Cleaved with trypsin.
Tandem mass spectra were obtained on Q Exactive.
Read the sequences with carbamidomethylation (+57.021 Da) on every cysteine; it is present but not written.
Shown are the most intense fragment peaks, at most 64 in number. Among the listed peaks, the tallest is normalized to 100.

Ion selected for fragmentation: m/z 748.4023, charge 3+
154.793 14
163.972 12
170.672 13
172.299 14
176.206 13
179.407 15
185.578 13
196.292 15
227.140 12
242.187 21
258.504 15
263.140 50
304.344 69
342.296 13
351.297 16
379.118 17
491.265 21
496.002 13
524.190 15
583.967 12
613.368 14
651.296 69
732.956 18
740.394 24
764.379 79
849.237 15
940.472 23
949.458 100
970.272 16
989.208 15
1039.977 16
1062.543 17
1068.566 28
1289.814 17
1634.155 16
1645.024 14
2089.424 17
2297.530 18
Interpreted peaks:
- 949.458: y8
- 764.379: y6
- 651.296: y5
- 1068.566: b11
- 740.394: b8
- 242.187: b2
- 491.265: y4
- 1062.543: y9
Leading candidate: KIPGATGDLSQLLNAICCAIK, 90%
PTMs: only the fixed ones | Formula: C96H167N27O30S2 | Calculated mass: 2242.1814 Da | Precursor mass error: +1.7 ppm | Share of listed intensity explained: 40% | Observed mass: 2242.185 Da | Order not shown by the fragments: K1-I2, P3-D8, L9-Q11, N14-A15, C18-K21